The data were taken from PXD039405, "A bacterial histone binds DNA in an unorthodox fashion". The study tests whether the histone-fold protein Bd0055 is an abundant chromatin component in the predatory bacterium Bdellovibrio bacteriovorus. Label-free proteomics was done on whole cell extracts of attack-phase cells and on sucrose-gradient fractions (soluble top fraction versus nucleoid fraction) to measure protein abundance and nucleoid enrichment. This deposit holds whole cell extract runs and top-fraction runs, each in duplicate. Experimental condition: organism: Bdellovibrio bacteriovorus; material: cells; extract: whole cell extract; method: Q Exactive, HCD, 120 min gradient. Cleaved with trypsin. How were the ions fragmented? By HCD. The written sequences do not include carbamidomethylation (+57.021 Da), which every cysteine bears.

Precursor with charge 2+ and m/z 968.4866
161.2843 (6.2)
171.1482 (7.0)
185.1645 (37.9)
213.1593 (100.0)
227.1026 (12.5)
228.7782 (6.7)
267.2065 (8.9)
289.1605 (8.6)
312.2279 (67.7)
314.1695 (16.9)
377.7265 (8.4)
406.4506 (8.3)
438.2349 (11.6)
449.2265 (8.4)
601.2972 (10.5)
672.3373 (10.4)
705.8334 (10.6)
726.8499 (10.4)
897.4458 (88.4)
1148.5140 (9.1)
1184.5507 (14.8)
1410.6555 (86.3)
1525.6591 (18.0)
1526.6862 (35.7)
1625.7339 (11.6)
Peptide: VIVVDPESEAPQAYFGSK [near certain, 99%]
Modifications: none
Molecular formula: C88H134N20O29
Theoretical neutral mass: 1934.9626 Da
Precursor mass error: -2.0 ppm
Share of listed intensity explained: 76%
Peak assignments: [(185.16, "a2"), (213.16, "b2"), (227.10, "internal PE"), (312.23, "b3"), (314.17, "internal VVD"), (438.23, "y4"), (601.30, "y5"), (672.34, "y6"), (705.83, "y13++"), (897.45, "y8"), (1184.55, "y11"), (1410.66, "y13")]